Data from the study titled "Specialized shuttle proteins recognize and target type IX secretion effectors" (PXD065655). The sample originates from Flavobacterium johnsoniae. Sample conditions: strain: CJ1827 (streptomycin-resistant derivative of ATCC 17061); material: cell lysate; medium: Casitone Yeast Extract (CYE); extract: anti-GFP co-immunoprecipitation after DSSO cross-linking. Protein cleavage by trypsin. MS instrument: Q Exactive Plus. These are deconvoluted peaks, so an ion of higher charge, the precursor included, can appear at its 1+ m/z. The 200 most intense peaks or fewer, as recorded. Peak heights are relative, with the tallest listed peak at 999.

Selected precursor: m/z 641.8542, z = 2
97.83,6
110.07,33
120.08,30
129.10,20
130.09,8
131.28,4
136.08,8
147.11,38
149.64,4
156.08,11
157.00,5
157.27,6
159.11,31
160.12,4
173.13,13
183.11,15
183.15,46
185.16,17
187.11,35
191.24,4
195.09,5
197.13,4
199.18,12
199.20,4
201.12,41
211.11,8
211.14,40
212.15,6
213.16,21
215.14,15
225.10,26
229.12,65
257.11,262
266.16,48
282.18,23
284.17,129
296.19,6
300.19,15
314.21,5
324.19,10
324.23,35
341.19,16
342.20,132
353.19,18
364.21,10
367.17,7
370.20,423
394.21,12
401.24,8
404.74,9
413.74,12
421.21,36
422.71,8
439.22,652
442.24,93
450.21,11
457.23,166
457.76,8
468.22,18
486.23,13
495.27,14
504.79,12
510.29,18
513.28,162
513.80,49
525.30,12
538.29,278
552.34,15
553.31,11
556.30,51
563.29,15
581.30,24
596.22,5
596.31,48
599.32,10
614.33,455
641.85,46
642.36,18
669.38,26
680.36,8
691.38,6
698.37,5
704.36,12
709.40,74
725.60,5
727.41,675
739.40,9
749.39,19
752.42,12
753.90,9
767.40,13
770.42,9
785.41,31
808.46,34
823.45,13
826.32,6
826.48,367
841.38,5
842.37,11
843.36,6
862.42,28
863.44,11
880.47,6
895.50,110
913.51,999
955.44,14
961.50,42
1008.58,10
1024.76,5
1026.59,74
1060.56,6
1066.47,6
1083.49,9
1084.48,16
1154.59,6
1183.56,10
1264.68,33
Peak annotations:
ion	m/z
y1	147.11
y2	284.17
y4	442.24
y5	513.28
y6	614.33
y7	727.41
y7(2+)	364.21
y8	826.48
y8(2+)	413.74
y9	913.51
y10	1026.59
y10(2+)	513.80
b2	257.11
b3	370.20
b4	457.23
b5	556.30
b6	669.38
b7	770.42
y1-H2O	129.10
y1-NH3	130.09
y2-H2O	266.16
y3-H2O	353.19
y5-H2O	495.27
y6-H2O	596.31
y7-H2O	709.40
y8-H2O	808.46
y8-H2O(2+)	404.74
y9-H2O	895.50
y10-H2O	1008.58
y10-H2O(2+)	504.79
b4-H2O	439.22
b5-H2O	538.29
b7-H2O	752.42
b8-H2O	823.45
a2	229.12
a3	342.20
p(2+)	641.85
internal SV-CO	159.11
internal LS-CO	173.13
internal LS-H2O	183.11
internal VL-CO	185.16
internal SV	187.11
internal LS	201.12
internal VL	213.16
internal LT	215.14
internal SH	225.10
internal LSV-H2O	282.18
internal LLS-H2O	296.19
internal LSV	300.19
internal LLS	314.21
internal AASH	367.17
internal SVLT	401.24
H immonium	110.07
p(2+)+i	642.36
Putative peptide: [Formyl]-DLLSVLTAASHK - fairly high
PTMs: formylation on the N-terminus
Calculated mass: 1281.6929 Da
Precursor error: +0.8 ppm
Explained intensity: 88%
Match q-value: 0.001
Precursor neutral mass: 1281.694 Da
Residues the ladder does not order: D1-L2, A9-S10